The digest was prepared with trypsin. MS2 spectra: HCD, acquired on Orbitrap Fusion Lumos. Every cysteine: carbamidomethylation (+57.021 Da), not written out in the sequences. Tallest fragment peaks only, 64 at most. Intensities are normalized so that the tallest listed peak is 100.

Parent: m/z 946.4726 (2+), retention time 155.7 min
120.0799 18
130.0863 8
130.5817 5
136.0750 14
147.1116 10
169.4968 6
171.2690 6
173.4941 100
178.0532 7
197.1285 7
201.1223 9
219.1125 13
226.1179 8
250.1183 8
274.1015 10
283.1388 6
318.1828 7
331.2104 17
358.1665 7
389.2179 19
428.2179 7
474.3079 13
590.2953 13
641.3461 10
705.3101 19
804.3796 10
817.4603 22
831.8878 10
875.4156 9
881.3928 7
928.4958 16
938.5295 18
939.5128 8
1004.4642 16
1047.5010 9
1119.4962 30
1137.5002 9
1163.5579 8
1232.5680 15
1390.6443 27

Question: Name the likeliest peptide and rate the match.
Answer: FALGISAIN(+0.98)EAVDSGDVGR
Estimated probability: 0.99
Also possible: none in contention

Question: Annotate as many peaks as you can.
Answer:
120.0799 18 F immonium
130.0863 8 unknown
130.5817 5 unknown
136.0750 14 unknown
147.1116 10 unknown
169.4968 6 unknown
171.2690 6 unknown
173.4941 100 unknown
178.0532 7 unknown
197.1285 7 unknown
201.1223 9 unknown
219.1125 13 b2
226.1179 8 unknown
250.1183 8 unknown
274.1015 10 unknown
283.1388 6 unknown
318.1828 7 unknown
331.2104 17 y3
358.1665 7 unknown
389.2179 19 b4
428.2179 7 y4-H2O
474.3079 13 unknown
590.2953 13 y6
641.3461 10 unknown
705.3101 19 y7
804.3796 10 y8
817.4603 22 unknown
831.8878 10 unknown
875.4156 9 y9
881.3928 7 unknown
928.4958 16 unknown
938.5295 18 unknown
939.5128 8 unknown
1004.4642 16 y10
1047.5010 9 unknown
1119.4962 30 y11
1137.5002 9 unknown
1163.5579 8 unknown
1232.5680 15 y12
1390.6443 27 y14

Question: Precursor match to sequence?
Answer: That is an error of -0.9 ppm, since the calculated m/z is 946.4734.

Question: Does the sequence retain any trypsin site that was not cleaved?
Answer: Zero.

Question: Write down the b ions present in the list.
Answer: b2 and b4.

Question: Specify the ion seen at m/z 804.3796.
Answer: The ion y8 gives the peak at m/z 804.3796; it corresponds to the last 8 residues (VDSGDVGR), charge 1+.